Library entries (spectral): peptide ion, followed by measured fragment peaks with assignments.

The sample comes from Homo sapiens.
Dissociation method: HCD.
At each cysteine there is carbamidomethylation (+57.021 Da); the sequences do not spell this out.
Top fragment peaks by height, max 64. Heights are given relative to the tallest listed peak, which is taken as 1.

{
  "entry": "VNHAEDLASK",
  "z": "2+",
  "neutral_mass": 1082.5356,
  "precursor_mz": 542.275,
  "mz_array": [110.071,120.081,129.102,130.086,136.076,147.113,156.076,166.060,169.097,173.128,175.119,176.107,186.123,187.143,197.092,199.180,201.122,207.113,209.103,214.118,215.138,216.134,221.128,227.175,234.144,235.106,237.133,244.165,249.121,294.180,305.179,321.175,333.166,351.175,414.216,418.264,419.273,435.718,453.970,466.699,475.222,475.714,484.225,492.741,493.235,521.308,524.755,533.764,597.320,598.304,637.295,647.810,649.254,662.338,666.282,698.369,704.347,733.375,734.366,793.389,850.406,856.245,870.434,964.496],
  "intensity_array": [0.52,0.66,0.83,0.30,0.42,0.38,0.12,0.08,0.04,0.06,0.09,0.06,0.05,0.09,0.07,0.19,0.08,1.00,0.06,0.06,0.09,0.12,0.10,0.06,0.47,0.20,0.18,0.08,0.06,0.20,0.08,0.09,0.06,0.12,0.06,0.27,0.05,0.96,0.05,0.07,0.08,0.07,0.07,0.47,0.09,0.06,0.10,0.58,0.18,0.05,0.07,0.11,0.07,0.26,0.08,0.26,0.08,0.65,0.21,0.21,0.96,0.08,0.40,0.06],
  "label": ["H immonium","","y1-H2O","y1-NH3","","y1","","","","","","","a2","","b2-NH3","","","","int HA","b2","","y2-H2O","","","y2","","","","","","y3","","b3-H2O","b3","","y4","","y8 2+","","","","","y9-NH3 2+","y9 2+","","","","p-NH3 2+","","","","","b6-NH3","y6","b6","","","y7","","","b8","","y8",""]
}
Confidence: 0.99

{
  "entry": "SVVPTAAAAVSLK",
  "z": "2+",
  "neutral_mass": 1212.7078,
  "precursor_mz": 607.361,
  "mz_array": [101.071,114.091,117.102,129.102,130.086,147.113,157.133,159.113,169.133,171.113,173.128,175.119,181.097,185.128,187.108,197.128,199.108,201.122,214.118,228.134,240.097,241.154,252.134,260.196,270.144,285.156,286.177,313.187,325.185,341.182,347.229,368.191,384.225,394.206,412.218,416.262,446.296,455.264,457.729,464.777,465.245,467.257,483.255,517.334,545.304,582.325,588.372,594.321,651.348,659.409,669.352,676.342,730.445,786.399,787.375,804.399,813.480,831.492,841.483,914.462,915.438,928.546,932.462,1031.536],
  "intensity_array": [0.05,0.05,0.03,0.12,0.06,0.10,0.20,1.00,0.04,0.20,0.04,0.09,0.11,0.17,0.93,0.04,0.14,0.03,0.06,0.05,0.03,0.07,0.11,0.05,0.09,0.07,0.05,0.07,0.04,0.10,0.18,0.04,0.07,0.06,0.12,0.07,0.10,0.06,0.04,0.15,0.05,0.04,0.22,0.11,0.07,0.10,0.12,0.04,0.04,0.15,0.05,0.12,0.28,0.04,0.05,0.15,0.04,0.29,0.05,0.06,0.08,0.33,0.16,0.07],
  "label": ["","","","y1-H2O","y1-NH3","y1","","a2","int VP-CO","int AV","int SL-CO","","int PT-H2O","","b2","int VP","int PT","int SL","int AAA","","","","int PTA-H2O","y2","int PTA","int AAAA","b3","int AAAV","","int PTAA","y3","","","","int PTAAA","","y4","","","y10 2+","","","int PTAAAA","y5","","","y6","","","y7","","","y8","","","","y9-H2O","y9","","","","y10","",""]
}
Confidence: 0.99

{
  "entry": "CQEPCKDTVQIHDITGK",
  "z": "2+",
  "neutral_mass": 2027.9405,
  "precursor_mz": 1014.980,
  "mz_array": [110.072,115.087,116.017,120.081,126.055,129.102,130.086,133.043,138.055,147.113,166.061,168.066,175.119,178.064,181.060,186.075,198.087,204.087,204.134,220.108,230.096,237.135,241.081,253.093,258.089,266.162,271.086,272.070,289.097,289.131,290.146,305.182,338.181,348.166,366.177,386.187,400.128,401.114,418.139,418.264,449.213,473.196,501.212,533.292,610.260,612.247,670.353,694.349,701.323,783.437,797.837,806.337,829.382,911.505,942.470,1111.623,1118.451,1194.554,1226.646,1388.615,1389.594,1416.597,1417.598,1611.817],
  "intensity_array": [1.00,0.09,0.09,0.10,0.15,0.49,0.11,0.41,0.58,0.17,0.11,0.22,0.24,0.65,0.21,0.10,0.13,0.19,0.19,0.08,0.18,0.26,0.09,0.38,0.30,0.12,0.12,0.33,0.92,0.11,0.23,0.41,0.10,0.11,0.30,0.22,0.14,0.09,0.66,0.29,0.10,0.13,0.12,0.34,0.09,0.10,0.44,0.09,0.12,0.18,0.09,0.24,0.16,0.11,0.18,0.12,0.10,0.17,0.12,0.10,0.09,0.10,0.11,0.22],
  "label": ["H immonium","","","","","y1-H2O","y1-NH3","a1","","y1","","","","","","","","","y2","","int PC-CO","","","int HD","int PC","","b2-H2O","b2-NH3","b2","int CK","","y3","","","int IHD","int PCK","b3-H2O","b3-NH3","b3","y4","","","int PCKD","y5","","","y6","","","y7","b13-NH3 2+","","","","","","b9","","y11","","","","","y14"]
}
Confidence: 0.99

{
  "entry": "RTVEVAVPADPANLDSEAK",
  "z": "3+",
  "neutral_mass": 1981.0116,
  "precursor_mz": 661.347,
  "mz_array": [101.071,102.056,110.072,115.087,120.081,129.066,129.103,130.087,136.076,141.103,143.118,147.113,156.077,157.134,169.097,171.113,173.129,175.119,185.093,185.129,185.165,186.088,187.144,197.129,200.140,201.124,212.140,215.140,218.150,228.135,244.165,258.145,266.162,283.141,284.124,284.172,402.235,434.225,444.285,447.234,472.738,486.271,511.250,515.223,549.247,556.293,585.338,614.296,615.280,628.380,643.319,656.374,663.337,727.447,755.442,776.379,847.414,851.445,944.468,1038.558,1059.500,1130.536,1131.555,1227.586],
  "intensity_array": [0.10,0.09,0.40,0.11,0.18,0.07,0.41,0.27,0.15,0.37,0.17,0.35,0.08,0.16,0.34,0.14,0.13,0.15,0.09,0.08,0.08,0.13,0.08,0.11,0.08,0.10,0.07,0.12,0.19,0.11,0.11,0.08,0.15,0.11,0.82,0.26,0.10,0.13,0.26,0.09,0.20,0.17,0.09,0.12,0.11,0.13,0.28,0.25,0.08,0.21,0.09,0.99,0.10,0.68,1.00,0.19,0.12,0.23,0.56,0.21,0.16,0.09,0.08,0.18],
  "label": ["","E immonium","","","","","y1-H2O","y1-NH3","","int PA-CO","int VA-CO","y1","","","int PA","int VA","","","","","","int AN","","int VP","y2-H2O","y2-NH3","","","y2","int NL","","","","int PAN","int PAD","","","y4","","","y9 2+","b4","int PANLD","","y5","","b5","y12 2+","","a6","","b6","","a7","b7","y7","y8","","y9","b10","y10","y11","","y12"]
}
Confidence: 0.99

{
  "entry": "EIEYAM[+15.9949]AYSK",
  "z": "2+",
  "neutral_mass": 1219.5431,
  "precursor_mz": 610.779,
  "mz_array": [141.102,143.118,147.113,159.091,167.093,170.117,175.119,186.124,197.128,201.123,203.066,215.139,216.139,219.079,225.123,229.118,234.144,243.133,247.108,265.118,290.116,354.166,355.069,355.165,382.141,397.210,416.216,425.191,433.214,448.710,468.245,493.176,551.280,560.122,588.260,602.305,615.280,622.321,624.248,683.306,686.316,692.318,711.330,723.328,732.368,780.337,785.382,805.399,812.344,813.360,847.409,849.381,894.383,896.420,910.432,914.424,960.407,961.442,978.424,980.470,991.468,993.446,1003.504,1004.496],
  "intensity_array": [0.06,0.09,0.20,0.07,0.05,0.03,0.12,0.16,0.59,0.22,0.03,1.00,0.08,0.07,0.18,0.24,0.23,0.24,0.07,0.06,0.06,0.16,0.22,0.03,0.07,0.14,0.14,0.09,0.07,0.07,0.23,0.09,0.11,0.11,0.07,0.07,0.22,0.28,0.08,0.13,0.56,0.08,0.06,0.03,0.06,0.08,0.29,0.07,0.12,0.03,0.07,0.46,0.14,0.11,0.06,0.30,0.13,0.03,0.43,0.17,0.07,0.19,0.05,0.08],
  "label": ["","","y1","","","","","","","","","a2","","int AM[+15.9949]","b2-H2O","","y2","b2","","","int AM[+15.9949]A","b3-H2O","","","int YAM[+15.9949]","y3","","y7 2+","","","y4","","y5-CH4SO","","b5-H2O","","y5","y6-CH4SO","","","y6","","","","","","y7-CH4SO","","","","","y7","","","","y8-CH4SO","y8-H2O","","y8","","","","",""]
}
Confidence: 0.99